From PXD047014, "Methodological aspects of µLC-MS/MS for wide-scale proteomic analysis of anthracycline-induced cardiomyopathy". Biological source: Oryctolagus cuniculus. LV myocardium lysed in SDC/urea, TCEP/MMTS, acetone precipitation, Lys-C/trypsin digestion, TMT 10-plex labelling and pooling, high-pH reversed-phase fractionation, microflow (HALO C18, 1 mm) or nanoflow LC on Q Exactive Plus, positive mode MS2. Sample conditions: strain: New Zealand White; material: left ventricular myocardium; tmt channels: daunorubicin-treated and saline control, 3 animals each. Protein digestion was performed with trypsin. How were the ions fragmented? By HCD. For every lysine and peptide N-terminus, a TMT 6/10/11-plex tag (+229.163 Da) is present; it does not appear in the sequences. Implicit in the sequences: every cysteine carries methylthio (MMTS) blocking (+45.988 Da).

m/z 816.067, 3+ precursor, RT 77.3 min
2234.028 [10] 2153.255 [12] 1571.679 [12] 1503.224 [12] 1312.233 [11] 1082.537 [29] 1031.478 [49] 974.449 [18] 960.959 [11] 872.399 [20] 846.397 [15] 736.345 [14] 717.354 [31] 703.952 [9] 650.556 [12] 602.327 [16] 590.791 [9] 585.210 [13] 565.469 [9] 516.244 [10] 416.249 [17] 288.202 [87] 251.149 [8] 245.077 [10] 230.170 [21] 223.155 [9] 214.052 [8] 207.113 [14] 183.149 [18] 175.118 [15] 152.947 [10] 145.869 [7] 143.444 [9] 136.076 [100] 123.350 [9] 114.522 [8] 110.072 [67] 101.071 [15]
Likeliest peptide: WWDEQGVYAPLHSMNDLR
Chance of being right: 99%
Modified residues: only the fixed ones; Elemental formula: C108[13C]4H161N28[15N]O31S; Matched intensity: 70%; Bond coverage: 10 of 17; From protein: Ubiquinone biosynthesis O-methyltransferase, mitochondrial (COQ3, A0A5F9CKT2); Species: Oryctolagus cuniculus; Measured neutral mass: 2445.179 Da; Order not fixed by the main ion series: V7-A9, P10-L11, H12-D16
What each peak is: 175.118 -> y1 | 288.202 -> y2 | 872.399 -> y7 | 1082.537 -> y9 | 416.249 -> b1 | 602.327 -> b2 | 717.354 -> b3 | 846.397 -> b4 | 974.449 -> b5 | 1031.478 -> b6 | 223.155 -> LH-CO internal | 245.077 -> DE internal | 251.149 -> LH internal | 101.071 -> immonium Q | 110.072 -> immonium H | 136.076 -> immonium Y | 230.170 -> cleaved tag